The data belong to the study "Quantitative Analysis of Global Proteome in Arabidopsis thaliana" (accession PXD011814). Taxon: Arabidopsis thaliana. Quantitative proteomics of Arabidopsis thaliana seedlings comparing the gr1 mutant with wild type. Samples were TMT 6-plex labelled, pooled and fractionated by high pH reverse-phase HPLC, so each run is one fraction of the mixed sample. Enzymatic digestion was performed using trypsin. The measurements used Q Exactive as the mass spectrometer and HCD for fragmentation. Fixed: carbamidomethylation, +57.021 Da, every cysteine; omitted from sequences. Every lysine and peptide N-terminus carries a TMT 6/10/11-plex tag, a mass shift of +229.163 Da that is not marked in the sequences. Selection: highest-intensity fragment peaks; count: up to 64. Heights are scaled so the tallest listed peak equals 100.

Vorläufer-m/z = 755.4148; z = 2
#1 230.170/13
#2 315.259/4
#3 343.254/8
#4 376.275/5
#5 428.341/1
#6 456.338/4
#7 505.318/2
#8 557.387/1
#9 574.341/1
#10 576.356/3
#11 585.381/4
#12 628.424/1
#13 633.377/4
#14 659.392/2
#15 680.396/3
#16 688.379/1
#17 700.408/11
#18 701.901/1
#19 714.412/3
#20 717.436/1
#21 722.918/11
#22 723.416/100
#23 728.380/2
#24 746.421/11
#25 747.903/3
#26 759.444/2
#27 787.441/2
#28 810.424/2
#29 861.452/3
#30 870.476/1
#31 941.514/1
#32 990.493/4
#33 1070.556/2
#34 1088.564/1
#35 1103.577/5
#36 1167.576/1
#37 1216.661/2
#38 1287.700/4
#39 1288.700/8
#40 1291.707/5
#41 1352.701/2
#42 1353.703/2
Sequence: LLEDSM[+15.9949]AEK
Estimated confidence: 99%
Molecular formula: C59[13C]8H114N12[15N]2O22S
Calculated mass: 1508.8162 Da
Error: -0.8 ppm
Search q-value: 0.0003
Measured neutral mass: 1508.815 Da
Residues the ladder does not order: none
Ions assigned: 723.416: precursor-CH4SO^2+, 230.170: tag ion, 700.408: b4, 746.421: y5-CH4SO, 343.254: b1, 376.275: y1, 1103.577: y8-CH4SO, 456.338: b2, 585.381: b3, 315.259: a1, 990.493: y7-CH4SO, 861.452: y6-CH4SO, 576.356: y3, 505.318: y2, 1070.556: b8-CH4SO, 787.441: b5, 759.444: a5, 810.424: y5, 659.392: y4-CH4SO, 557.387: a3, 870.476: b6-CH4SO, 941.514: b7-CH4SO, 428.341: a2, 1167.576: y8